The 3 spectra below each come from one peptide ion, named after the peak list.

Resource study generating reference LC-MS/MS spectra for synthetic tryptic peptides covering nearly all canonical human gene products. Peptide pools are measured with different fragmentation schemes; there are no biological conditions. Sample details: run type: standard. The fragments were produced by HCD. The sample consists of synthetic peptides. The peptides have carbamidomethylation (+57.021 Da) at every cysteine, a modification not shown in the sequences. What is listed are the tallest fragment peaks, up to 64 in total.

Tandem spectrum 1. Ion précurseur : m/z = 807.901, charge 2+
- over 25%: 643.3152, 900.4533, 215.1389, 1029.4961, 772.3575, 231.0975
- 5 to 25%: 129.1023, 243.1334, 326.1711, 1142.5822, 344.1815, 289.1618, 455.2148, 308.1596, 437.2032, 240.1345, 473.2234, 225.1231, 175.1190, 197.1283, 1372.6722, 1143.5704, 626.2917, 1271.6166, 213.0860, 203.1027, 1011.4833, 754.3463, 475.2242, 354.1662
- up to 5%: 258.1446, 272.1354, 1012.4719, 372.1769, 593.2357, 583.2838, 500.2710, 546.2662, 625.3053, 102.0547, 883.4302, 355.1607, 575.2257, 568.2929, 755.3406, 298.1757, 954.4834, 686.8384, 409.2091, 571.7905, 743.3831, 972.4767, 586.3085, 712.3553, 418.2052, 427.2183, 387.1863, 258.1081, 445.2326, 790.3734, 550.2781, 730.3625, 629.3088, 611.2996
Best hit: ELTELEKEPAGENR
Confidence in the match: 99%
Annotated peaks:
643.3152: y6
900.4533: y8
215.1389: a2
1029.4961: y9
772.3575: y7
231.0975: internal TE
243.1334: b2
326.1711: b3-H2O
1142.5822: y10
344.1815: b3
289.1618: y2
455.2148: b4-H2O
240.1345: internal EK-H2O
473.2234: b4
225.1231: b2-H2O
175.1190: y1
1372.6722: y12
626.2917: y6-NH3
1271.6166: y11
213.0860: internal TE-H2O
203.1027: internal TE-CO
1011.4833: y9-H2O
754.3463: y7-H2O
475.2242: y4
354.1662: internal ELE-H2O
258.1446: internal EK
272.1354: y2-NH3
1012.4719: y9-NH3
372.1769: internal ELE
500.2710: internal ELEK
546.2662: y5
625.3053: y6-H2O
102.0547: a1
883.4302: y8-NH3
355.1607: internal EPAG
568.2929: b5-H2O
954.4834: b8-H2O
686.8384: y12^2+
571.7905: y10^2+
743.3831: y13^2+
586.3085: b5
418.2052: y3
387.1863: internal EKE
258.1081: internal AGE
445.2326: a4

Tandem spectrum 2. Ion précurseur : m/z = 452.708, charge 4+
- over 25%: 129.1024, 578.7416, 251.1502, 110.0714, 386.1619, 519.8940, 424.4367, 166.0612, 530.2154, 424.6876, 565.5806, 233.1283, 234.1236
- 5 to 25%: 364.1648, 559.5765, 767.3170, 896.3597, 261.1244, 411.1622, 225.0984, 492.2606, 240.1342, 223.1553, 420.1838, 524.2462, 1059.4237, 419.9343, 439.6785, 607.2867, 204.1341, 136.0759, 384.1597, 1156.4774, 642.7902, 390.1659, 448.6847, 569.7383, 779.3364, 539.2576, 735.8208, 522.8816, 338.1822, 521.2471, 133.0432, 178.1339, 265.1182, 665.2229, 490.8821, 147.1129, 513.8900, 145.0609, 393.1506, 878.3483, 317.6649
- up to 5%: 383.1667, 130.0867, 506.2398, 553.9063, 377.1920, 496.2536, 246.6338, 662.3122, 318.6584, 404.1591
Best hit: IHSGEKPYECDKCGK
Confidence in the match: 99%
Annotated peaks:
129.1024: y1-H2O
578.7416: y9^2+
251.1502: b2
110.0714: immonium H
386.1619: y9^3+
519.8940: y13^3+
424.4367: y14^4+
530.2154: y8^2+
424.6876: y14^4+ M+1
565.5806: y14^3+
233.1283: internal PY-CO
364.1648: y3
767.3170: y6
896.3597: y7
261.1244: internal PY
411.1622: internal HSGE
225.0984: internal HS
492.2606: y4
223.1553: a2
524.2462: b5
1059.4237: y8
439.6785: y7-H2O^2+
607.2867: y5
204.1341: y2
136.0759: immonium Y
384.1597: y6^2+
1156.4774: y9
642.7902: y10^2+
390.1659: internal PYE
448.6847: y7^2+
569.7383: y9-H2O^2+
779.3364: y13^2+
735.8208: y12^2+
338.1822: b3
133.0432: immonium C(cam)
665.2229: internal PYECD
490.8821: y12^3+
147.1129: y1
145.0609: internal SG
878.3483: y7-H2O
130.0867: y1-NH3
506.2398: b5-H2O
377.1920: b4-H2O
496.2536: a5
246.6338: y4^2+
404.1591: internal CDK

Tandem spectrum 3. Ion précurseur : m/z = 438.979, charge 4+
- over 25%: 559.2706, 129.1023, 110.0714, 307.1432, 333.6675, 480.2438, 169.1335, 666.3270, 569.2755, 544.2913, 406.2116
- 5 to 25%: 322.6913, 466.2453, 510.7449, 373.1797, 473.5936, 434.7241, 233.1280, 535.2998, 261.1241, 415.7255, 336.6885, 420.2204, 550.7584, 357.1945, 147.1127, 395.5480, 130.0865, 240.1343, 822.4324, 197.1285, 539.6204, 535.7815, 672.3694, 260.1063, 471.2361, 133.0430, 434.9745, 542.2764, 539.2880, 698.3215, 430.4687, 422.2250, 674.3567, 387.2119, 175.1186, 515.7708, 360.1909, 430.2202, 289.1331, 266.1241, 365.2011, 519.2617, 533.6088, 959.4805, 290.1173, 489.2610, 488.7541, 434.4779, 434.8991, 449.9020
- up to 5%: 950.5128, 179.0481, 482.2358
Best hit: HQRIHTGEKPYVCK
Confidence in the match: 99%
Annotated peaks:
129.1023: y1-H2O
110.0714: immonium H
307.1432: y2
333.6675: y5^2+
480.2438: b8^2+
666.3270: y5
569.2755: y4
544.2913: b9^2+
406.2116: y3
434.7241: precursor-NH3^4+
233.1280: internal PY-CO
261.1241: internal PY
415.7255: b7^2+
336.6885: b5^2+
147.1127: y1
395.5480: b10^3+
130.0865: y1-NH3
539.6204: y13^3+ M+1
535.7815: b9-NH3^2+
672.3694: b5
260.1063: internal VC
471.2361: b8-H2O^2+
133.0430: immonium C(cam)
434.9745: precursor-NH3^4+ M+1
539.2880: y13^3+
422.2250: b3
387.2119: b6^2+
360.1909: internal PYV
289.1331: y2-H2O
266.1241: b2
959.4805: b8
290.1173: y2-NH3
434.4779: precursor-H2O^4+
449.9020: b11^3+
482.2358: y8-NH3^2+